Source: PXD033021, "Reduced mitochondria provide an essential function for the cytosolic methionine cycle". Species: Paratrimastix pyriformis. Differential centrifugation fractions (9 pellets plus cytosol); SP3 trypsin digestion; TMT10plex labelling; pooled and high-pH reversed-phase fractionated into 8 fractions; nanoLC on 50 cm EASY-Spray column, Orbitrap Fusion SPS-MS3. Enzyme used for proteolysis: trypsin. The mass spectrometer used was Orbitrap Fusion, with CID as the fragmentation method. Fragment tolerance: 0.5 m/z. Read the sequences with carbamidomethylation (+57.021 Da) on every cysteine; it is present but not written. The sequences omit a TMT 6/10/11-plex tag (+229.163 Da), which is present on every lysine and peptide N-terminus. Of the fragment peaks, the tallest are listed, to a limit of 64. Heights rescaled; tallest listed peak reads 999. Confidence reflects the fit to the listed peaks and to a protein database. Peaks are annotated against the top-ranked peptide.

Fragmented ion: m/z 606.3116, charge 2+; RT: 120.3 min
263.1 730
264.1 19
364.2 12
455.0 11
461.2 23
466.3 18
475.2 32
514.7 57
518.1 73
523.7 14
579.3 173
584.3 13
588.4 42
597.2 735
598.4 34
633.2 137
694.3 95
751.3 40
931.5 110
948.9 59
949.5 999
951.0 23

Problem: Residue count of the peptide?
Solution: A total of 9 residues.

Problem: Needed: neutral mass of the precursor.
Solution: Result 1210.609 Da; calc: (m/z − 1.00728) × 2.

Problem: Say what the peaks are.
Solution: 263.1 y2 | 364.2 y3 | 461.2 y4 | 518.1 y5 | 579.3 b3 | 597.2 precursor-H2O++ | 633.2 y6 | 694.3 b4 | 751.3 b5 | 931.5 b7-H2O | 949.5 b7

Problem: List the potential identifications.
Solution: TTFDGPTPF
Confidence: high
Other possibilities: none

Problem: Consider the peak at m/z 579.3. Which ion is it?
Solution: m/z 579.3 is identified as b3, representing the first 3 residues (TTF), charge 1+.

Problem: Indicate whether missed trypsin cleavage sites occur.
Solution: There are none.

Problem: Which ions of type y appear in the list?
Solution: y2, y3, y4, y5 and y6.

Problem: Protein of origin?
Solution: Hect e3 ubiquitin (PAPYR_1163, A0ABQ8UUA3), residues 615 to 623 (not unique: other genes encoding it, 1).